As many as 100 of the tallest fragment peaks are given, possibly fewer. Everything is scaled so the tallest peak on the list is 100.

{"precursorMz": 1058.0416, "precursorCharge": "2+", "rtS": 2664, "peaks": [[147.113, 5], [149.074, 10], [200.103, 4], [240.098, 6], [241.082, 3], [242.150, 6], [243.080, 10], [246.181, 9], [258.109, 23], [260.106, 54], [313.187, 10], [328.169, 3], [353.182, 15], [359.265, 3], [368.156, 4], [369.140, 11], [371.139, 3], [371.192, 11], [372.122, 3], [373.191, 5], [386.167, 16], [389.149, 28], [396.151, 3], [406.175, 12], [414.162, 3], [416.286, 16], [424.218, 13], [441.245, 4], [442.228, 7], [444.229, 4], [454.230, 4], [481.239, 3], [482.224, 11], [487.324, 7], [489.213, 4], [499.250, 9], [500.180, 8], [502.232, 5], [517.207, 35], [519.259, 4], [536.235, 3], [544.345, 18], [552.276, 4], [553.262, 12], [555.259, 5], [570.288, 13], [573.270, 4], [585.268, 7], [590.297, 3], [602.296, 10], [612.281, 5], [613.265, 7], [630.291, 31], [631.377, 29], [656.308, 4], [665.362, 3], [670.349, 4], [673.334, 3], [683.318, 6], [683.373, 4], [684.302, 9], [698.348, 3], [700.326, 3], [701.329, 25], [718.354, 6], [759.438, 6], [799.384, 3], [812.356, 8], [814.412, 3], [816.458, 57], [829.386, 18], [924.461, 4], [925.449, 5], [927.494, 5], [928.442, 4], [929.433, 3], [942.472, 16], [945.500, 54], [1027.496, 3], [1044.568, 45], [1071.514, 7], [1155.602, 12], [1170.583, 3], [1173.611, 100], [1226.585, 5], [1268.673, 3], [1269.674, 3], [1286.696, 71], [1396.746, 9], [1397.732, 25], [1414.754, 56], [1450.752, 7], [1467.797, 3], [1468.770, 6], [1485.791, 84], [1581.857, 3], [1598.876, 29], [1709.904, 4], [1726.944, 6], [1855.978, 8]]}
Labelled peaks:
147.113	y_1 +K
246.181	y_2 +V
359.265	y_3 +L
416.286	y_4 +G
487.324	y_5 +A
544.345	y_6 +G
631.377	y_7 +S
759.438	y_8 +Q
816.458	y_9 +G
945.500	y_10 +E
1044.568	y_11 +V
1173.611	y_12 +E
1286.696	y_13 +I
1414.754	y_14 +Q
1485.791	y_15 +A
1598.876	y_16 +L
1726.944	y_17 +Q
1855.978	y_18 +E
260.106	b_2 +MQ
389.149	b_3 +E
517.207	b_4 +Q
630.291	b_5 +L
701.329	b_6 +A
829.386	b_7 +Q
942.472	b_8 +I
1071.514	b_9 +E
1170.583	b_10 +V
927.494	y_10-H2O
1155.602	y_12-H2O
1268.673	y_13-H2O
1269.674	y_13-NH3
1396.746	y_14-H2O
1397.732	y_14-NH3
1468.770	y_15-NH3
1581.857	y_16-NH3
1709.904	y_17-NH3
243.080	b_2-NH3
371.139	b_3-H2O
372.122	b_3-NH3
500.180	b_4-NH3
612.281	b_5-H2O
613.265	b_5-NH3
683.318	b_6-H2O
684.302	b_6-NH3
812.356	b_7-NH3
924.461	b_8-H2O
925.449	b_8-NH3
489.213	a_4
602.296	a_5
673.334	a_6
200.103	internal-AQ
240.098	internal-QE-H2O
242.150	internal-QL
258.109	internal-QE
313.187	internal-QLA
353.182	internal-EQL-H2O
368.156	internal-QEQ-H2O
371.192	internal-EQL
386.167	internal-QEQ
441.245	internal-QLAQ
442.228	internal-EQLA
499.250	internal-QEQL
Interpretation: MQEQLAQIEVEGQSGAGLVK (prob. 0.99)
Mods: none
Formula: C89H151N25O32S
Calculated mass: 2114.0678 Da
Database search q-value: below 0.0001
Precursor neutral mass: 2114.069 Da
Residues whose order the peaks leave open: M1-Q2

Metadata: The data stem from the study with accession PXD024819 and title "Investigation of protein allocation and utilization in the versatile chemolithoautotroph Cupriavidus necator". The analysed material came from Cupriavidus necator H16. Sample conditions: strain: H16 (DSM 428); genome: GCA_000009285.2; material: whole cells; setting: chemostat steady state; medium: minimal medium, ammonium limitation (fructose carbon source); dilution rate: 0.20 per hour. Proteins were digested with trypsin. Instrument: Q Exactive HF, HCD.